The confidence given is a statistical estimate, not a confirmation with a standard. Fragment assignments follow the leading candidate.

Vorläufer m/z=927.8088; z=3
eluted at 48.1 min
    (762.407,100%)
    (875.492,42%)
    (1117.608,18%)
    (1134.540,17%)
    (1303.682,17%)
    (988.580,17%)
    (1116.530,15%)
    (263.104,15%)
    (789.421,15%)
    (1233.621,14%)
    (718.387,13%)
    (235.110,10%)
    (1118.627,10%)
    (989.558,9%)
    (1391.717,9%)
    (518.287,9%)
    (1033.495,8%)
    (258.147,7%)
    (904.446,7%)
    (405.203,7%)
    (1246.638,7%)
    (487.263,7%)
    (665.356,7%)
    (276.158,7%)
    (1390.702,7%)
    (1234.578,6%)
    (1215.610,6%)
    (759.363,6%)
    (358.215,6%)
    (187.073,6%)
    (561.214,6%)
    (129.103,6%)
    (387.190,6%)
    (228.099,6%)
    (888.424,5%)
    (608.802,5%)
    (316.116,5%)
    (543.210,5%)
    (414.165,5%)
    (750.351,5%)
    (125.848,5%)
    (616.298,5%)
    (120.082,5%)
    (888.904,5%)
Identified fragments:
762.407: y6
875.492: y7
1117.608: y9
1134.540: b10
1303.682: y11
988.580: y8
1116.530: b10-H2O
263.104: b2
789.421: b7
1233.621: b11
718.387: b6
235.110: a2
1391.717: y12 13C
518.287: y4
1033.495: b9
258.147: y2-H2O
904.446: b8
405.203: y3
487.263: int PFLE
665.356: y5
276.158: y2
1390.702: y12
1215.610: b11-H2O
759.363: b15-H2O^2
358.215: int LPF
187.073: int AD
129.103: y1-H2O
387.190: y3-H2O
608.802: b11-NH3^2
316.116: int ADE
616.298: int PFLEE
120.082: imm. F
888.904: b17-NH3^2
Ranked matches: {"DFVDKIADETVGTSGEEILPFLEEK": 0.90}
Modified residues: none
Elemental formula: C124H193N27O45
Calculated mass: 2780.3644 Da
Precursor error: +14.4 ppm
Bond coverage: 17 of 24
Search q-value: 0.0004
Observed mass: 2780.405 Da

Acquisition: Organism of origin: Desulfofundulus sp. TPOSR. Sample details: strain: TPOSR (DSM 110707); genome: GCF_011393055.1; material: cells; treatment: methanol (20 mM) as electron donor; time: mid-exponential phase. The proteins were cleaved with trypsin. The instrument was Orbitrap Exploris 480, and the fragmentation method was HCD.